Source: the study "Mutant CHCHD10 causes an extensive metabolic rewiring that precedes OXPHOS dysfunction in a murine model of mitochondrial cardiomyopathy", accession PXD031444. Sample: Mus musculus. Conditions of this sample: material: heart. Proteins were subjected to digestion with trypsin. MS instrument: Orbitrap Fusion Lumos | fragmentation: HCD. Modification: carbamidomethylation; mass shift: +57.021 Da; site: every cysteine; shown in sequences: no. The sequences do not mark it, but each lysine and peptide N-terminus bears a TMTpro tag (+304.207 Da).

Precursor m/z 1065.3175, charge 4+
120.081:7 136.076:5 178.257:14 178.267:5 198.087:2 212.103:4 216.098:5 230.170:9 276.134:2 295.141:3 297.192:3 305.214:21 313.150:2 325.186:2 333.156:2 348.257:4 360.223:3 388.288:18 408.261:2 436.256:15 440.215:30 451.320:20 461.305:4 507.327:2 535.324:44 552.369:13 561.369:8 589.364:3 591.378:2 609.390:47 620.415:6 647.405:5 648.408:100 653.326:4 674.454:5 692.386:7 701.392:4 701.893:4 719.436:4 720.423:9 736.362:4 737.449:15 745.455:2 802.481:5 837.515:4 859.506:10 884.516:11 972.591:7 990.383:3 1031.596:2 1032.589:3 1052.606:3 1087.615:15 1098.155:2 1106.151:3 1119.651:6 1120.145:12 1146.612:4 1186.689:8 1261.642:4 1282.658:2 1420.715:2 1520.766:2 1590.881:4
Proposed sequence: MVIPGGIDVNTYLQKPSQGMTSADDFFQGTK
ID confidence: 0.99
Elemental formula: C171[13C]21H304N40[15N]6O57S2
Precursor error: +3.2 ppm
Backbone bonds with an ion: 18 of 30
Species: Mus musculus
Precursor neutral mass: 4257.241 Da
Order taken from the database: N10-K15, P16-M20, T21-A23, D25-F26
Assignments: immonium F (120.081), immonium Y (136.076), NT-H2O internal (198.087), PGG internal (212.103), NT internal (216.098), FQ internal (276.134), PSQ-H2O internal (295.141), tag ion (305.214), PSQ internal (313.150), IPGG internal (325.186), FQG internal (333.156), y(4)-H2O++ (360.223), a(1) (408.261), b(1) (436.256), PGGID internal (440.215), y(1) (451.320), a(2) (507.327), b(2) (535.324), y(2) (552.369), QK internal (561.369), y(3)-H2O (591.378), y(3) (609.390), a(3) (620.415), b(3) (648.408), LQK internal (674.454), y(4)-H2O (719.436), y(4)-NH3 (720.423), y(4) (737.449), b(4) (745.455), b(5) (802.481), YLQK internal (837.515), b(6) (859.506), y(5) (884.516), b(7) (972.591), b(8) (1087.615), b(15)++ (1119.651), b(15)++ isotope (1120.145), y(7) (1146.612), b(9) (1186.689), y(8) (1261.642), y(18)-NH3++ (1282.658), y(20)-NH3++ (1420.715), y(11) (1520.766)